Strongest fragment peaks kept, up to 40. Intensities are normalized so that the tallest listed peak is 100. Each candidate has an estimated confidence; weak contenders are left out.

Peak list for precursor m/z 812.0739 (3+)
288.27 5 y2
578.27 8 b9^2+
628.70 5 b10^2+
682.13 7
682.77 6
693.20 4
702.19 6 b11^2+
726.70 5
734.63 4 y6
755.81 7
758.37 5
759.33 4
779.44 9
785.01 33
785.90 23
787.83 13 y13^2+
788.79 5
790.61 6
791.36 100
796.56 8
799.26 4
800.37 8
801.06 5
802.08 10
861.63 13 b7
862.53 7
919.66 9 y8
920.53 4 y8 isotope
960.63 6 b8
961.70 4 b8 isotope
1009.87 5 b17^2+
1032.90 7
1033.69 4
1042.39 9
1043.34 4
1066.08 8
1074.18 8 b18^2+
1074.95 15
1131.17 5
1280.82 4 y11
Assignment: LGQYRNEVH(cam)TM(ox)LGQSTEEIR
Match probability: 80%
Close rivals: (cam)-LGQYRNEVHTM(ox)LGQSTEEIR 5%; something else 15%
Positional isomers that this scan does not fully resolve.
Protein: Apolipoprotein E (Apoe, P08226)
Residues: 125-144
Organism: Mus musculus
Precursor neutral mass: 2433.200 Da

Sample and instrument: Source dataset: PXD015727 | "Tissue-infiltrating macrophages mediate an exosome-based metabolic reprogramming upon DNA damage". Sample organism: Mus musculus. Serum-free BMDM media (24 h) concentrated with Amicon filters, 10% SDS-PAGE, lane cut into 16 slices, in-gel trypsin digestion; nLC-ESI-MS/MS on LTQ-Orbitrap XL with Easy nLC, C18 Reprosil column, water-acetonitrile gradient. Proteins were digested with trypsin. Fragments were measured at unit resolution, so match them within 0.5 m/z.